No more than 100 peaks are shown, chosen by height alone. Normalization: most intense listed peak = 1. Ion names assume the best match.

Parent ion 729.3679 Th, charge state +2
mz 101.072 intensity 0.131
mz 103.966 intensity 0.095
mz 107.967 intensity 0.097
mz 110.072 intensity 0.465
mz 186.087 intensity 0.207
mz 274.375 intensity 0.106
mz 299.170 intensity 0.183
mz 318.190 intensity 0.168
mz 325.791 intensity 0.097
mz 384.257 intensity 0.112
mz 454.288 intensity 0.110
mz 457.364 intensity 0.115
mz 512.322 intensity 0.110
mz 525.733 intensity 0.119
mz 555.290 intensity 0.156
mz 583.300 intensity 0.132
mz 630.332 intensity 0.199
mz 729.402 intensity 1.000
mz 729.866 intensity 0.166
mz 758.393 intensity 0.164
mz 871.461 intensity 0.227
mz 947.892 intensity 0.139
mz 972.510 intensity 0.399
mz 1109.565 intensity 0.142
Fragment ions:
y6 630.332
y7 +Q 758.393
y8 +L 871.461
y9 +T 972.510
y10 +H 1109.565
y10(2+) 555.290
b2 +GQ 186.087
imm Q 101.072
imm H 110.072
Peptide: GQYHTLQAGFSSR[+6.0201] [near certain, 99%]
PTMs: a heavy SILAC label on R13 | Elemental formula: C57[13C]6H94N20O20 | Calculated mass: 1456.7155 Da | Precursor error: +4.0 ppm | Bond coverage: 6 of 12 | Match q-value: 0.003

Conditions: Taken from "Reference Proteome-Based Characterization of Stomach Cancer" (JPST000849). organism=Homo sapiens. Conditions of this sample: strain: SNU-1; material: cells; health: stomach cancer; fraction: fraction 7. Proteins were digested with trypsin. Data were collected with HCD fragmentation on Q Exactive.